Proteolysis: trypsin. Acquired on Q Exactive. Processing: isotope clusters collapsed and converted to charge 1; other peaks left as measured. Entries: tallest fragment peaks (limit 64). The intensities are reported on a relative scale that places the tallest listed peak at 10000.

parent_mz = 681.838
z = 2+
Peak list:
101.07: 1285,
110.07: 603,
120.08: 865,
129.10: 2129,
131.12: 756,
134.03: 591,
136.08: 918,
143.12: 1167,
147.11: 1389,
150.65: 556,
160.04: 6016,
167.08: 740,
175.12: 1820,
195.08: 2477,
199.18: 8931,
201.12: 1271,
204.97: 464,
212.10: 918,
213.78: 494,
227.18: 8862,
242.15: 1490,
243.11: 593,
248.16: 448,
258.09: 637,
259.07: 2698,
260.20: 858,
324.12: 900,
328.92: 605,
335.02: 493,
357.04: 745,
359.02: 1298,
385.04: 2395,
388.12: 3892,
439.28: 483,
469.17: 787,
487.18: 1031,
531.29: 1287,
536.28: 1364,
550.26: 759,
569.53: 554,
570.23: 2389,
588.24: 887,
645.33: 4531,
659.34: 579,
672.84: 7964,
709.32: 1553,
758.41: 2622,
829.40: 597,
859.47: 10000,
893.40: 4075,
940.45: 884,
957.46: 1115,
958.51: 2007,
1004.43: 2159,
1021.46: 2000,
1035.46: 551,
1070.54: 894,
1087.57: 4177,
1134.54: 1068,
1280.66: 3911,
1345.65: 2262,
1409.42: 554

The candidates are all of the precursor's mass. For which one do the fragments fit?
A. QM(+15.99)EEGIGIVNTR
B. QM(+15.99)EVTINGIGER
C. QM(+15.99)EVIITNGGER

Answer: B, QM(+15.99)EVTINGIGER. Matches (b and y ions) = 3 for A, 7 for B and 4 for C.

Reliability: 99%
Peak annotations:
* 101.07 = a1
* 175.12 = y1
* 212.10 = b2-64
* 258.09 = b2-18
* 259.07 = b2-17
* 388.12 = b3-17
* 487.18 = b4-17
* 531.29 = y5
* 588.24 = b5-17
* 645.33 = y6
* 672.84 = precursor-18(2+)
* 758.41 = y7
* 859.47 = y8
* 958.51 = y9
* 1070.54 = y10-17
* 1087.57 = y10